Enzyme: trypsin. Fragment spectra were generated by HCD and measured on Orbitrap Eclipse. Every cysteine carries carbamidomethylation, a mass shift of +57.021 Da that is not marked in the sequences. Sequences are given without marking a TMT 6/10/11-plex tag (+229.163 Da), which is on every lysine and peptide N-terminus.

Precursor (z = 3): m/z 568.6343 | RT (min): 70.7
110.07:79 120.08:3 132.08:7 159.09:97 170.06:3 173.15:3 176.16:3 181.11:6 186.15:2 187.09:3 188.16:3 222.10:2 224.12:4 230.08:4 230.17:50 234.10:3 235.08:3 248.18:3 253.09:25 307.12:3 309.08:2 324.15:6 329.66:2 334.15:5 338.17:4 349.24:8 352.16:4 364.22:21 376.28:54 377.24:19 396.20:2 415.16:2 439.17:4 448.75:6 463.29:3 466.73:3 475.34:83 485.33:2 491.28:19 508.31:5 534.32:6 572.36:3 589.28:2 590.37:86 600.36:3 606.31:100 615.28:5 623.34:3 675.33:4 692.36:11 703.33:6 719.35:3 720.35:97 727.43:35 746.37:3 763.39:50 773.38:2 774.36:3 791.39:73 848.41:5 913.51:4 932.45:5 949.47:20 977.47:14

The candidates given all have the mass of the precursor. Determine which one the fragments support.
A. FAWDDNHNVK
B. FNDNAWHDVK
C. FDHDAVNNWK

Option: B; peptide: FNDNAWHDVK. b and y ions matched: 4 for A, 13 for B and 2 for C.

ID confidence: 99%
Ion assignments: 110.07 -> immonium H | 120.08 -> immonium F | 159.09 -> immonium W | 230.08 -> internal-ND | 230.17 -> whole tag | 253.09 -> internal-HD | 324.15 -> internal-WH | 349.24 -> a1 | 352.16 -> internal-HDV | 364.22 -> y4(2+) | 376.28 -> y1 | 377.24 -> b1 | 415.16 -> internal-NDNA | 439.17 -> internal-WHD | 448.75 -> y5-NH3(2+) | 463.29 -> a2 | 475.34 -> y2 | 491.28 -> b2 | 572.36 -> y3-H2O | 589.28 -> b3-NH3 | 590.37 -> y3 | 606.31 -> b3 | 615.28 -> b8(2+) | 692.36 -> a4 | 703.33 -> b4-NH3 | 720.35 -> b4 | 727.43 -> y4 | 763.39 -> a5 | 773.38 -> b5-H2O | 774.36 -> b5-NH3 | 791.39 -> b5 | 913.51 -> y5 | 949.47 -> a6 | 977.47 -> b6